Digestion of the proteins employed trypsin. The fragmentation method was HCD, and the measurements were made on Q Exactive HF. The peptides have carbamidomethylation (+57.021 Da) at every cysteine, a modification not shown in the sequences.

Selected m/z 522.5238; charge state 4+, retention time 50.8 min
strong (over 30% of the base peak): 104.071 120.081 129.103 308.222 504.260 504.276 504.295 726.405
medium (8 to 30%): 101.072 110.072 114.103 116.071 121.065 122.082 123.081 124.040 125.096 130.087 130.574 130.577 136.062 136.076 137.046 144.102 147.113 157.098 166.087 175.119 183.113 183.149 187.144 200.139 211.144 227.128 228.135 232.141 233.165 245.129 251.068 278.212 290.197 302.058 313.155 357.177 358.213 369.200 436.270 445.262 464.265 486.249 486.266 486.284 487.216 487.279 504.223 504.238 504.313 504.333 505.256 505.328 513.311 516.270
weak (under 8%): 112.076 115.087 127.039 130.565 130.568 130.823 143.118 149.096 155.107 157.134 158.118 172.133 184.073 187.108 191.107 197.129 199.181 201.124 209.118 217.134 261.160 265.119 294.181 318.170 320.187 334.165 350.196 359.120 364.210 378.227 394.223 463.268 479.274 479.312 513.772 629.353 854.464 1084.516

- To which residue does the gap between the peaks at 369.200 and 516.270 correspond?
  The step is 147.070; phenylalanine (F) has residue mass 147.068 and matches it.

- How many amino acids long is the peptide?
  Number of residues: 18.

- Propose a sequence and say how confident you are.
  NIEYLTLGVDDQPLFHGR (0.99)

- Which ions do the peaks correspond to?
  101.072 immonium Q; 110.072 immonium H; 120.081 immonium F; 136.076 immonium Y; 175.119 y1; 200.139 a2; 228.135 b2; 232.141 y2; 357.177 b3; 369.200 y3; 516.270 y4; 629.353 y5; 726.405 y6; 854.464 y7; 1084.516 y9

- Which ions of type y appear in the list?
  y1, y2, y3, y4, y5, y6, y7 and y9.